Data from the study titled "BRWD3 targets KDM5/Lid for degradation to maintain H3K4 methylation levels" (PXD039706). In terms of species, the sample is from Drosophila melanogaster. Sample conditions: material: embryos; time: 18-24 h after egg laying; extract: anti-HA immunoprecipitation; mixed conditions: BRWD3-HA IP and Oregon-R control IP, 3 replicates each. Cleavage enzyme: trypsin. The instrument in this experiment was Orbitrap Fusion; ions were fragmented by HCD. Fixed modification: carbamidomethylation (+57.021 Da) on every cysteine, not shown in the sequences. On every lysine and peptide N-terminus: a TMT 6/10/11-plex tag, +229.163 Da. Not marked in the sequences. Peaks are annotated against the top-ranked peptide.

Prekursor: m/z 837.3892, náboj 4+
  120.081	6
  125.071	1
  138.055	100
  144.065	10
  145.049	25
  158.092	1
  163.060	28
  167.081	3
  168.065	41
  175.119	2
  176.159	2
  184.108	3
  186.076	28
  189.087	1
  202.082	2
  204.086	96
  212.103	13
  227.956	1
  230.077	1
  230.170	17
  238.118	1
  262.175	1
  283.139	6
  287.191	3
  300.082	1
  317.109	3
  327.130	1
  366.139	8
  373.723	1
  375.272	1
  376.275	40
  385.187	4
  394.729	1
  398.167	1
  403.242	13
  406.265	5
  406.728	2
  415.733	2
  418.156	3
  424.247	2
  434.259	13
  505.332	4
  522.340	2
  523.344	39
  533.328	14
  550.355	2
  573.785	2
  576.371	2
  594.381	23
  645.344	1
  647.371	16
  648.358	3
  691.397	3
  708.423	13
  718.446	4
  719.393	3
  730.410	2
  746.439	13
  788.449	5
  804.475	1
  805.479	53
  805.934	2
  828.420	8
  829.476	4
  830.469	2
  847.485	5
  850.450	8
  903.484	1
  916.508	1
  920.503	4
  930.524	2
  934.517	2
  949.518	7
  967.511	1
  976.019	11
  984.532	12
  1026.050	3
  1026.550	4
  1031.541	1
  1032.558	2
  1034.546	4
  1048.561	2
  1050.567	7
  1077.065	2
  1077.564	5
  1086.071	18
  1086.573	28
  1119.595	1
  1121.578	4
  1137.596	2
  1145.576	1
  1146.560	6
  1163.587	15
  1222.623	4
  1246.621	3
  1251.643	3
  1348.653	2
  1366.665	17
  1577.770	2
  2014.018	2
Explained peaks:
- 376.275: y1 +K
- 523.344: y2 +F
- 262.175: y2(2+)
- 594.381: y3 +A
- 708.423: y4 +N
- 805.479: y5 +P
- 403.242: y5(2+)
- 920.503: y6 +D
- 1034.546: y7 +N
- 1121.578: y8 +S
- 1222.623: y9 +T
- 287.191: b1 +G
- 434.259: b2 +F
- 533.328: b3 +V
- 647.371: b4 +N
- 746.439: b5 +V
- 847.485: b6 +T
- 934.517: b7 +S
- 1048.561: b8 +N
- 1163.587: b9 +D
- 576.371: y3-H2O
- 691.397: y4-NH3
- 788.449: y5-NH3
- 394.729: y5-NH3(2+)
- 903.484: y6-NH3
- 829.476: b6-H2O
- 916.508: b7-H2O
- 1031.541: b8-NH3
- 1145.576: b9-H2O
- 1146.560: b9-NH3
- 406.265: a2
- 505.332: a3
- 718.446: a5
- 138.055: oxonium HexNAc fragment
- 144.065: oxonium HexNAc fragment
- 168.065: oxonium HexNAc-2H2O
- 186.076: oxonium HexNAc-H2O
- 204.086: oxonium HexNAc
- 366.139: oxonium HexHexNAc
- 984.532: Y0(2+)
- 1086.071: Y1(2+)
- 184.108: int(PN-CO)
- 189.087: int(TS)
- 202.082: int(SN)
- 212.103: int(PN)
- 230.077: int(ND)
- 283.139: int(PNA)
- 317.109: int(SND)
- 327.130: int(NDP)
- 398.167: int(DPNA)
- 418.156: int(TSND)
- 120.081: F immonium
- 230.170: cleaved tag
- 1086.573: Y1(2+) isotope
Possible sequences:
* GFVN[+1378.4757]VTSNDPNAFK (prob. 0.90)
Calculated mass: 3345.5275 Da; Mass error: +0.1 ppm; Explained intensity: 79%; Cleavages seen: 13 of 13; Taxon: Drosophila melanogaster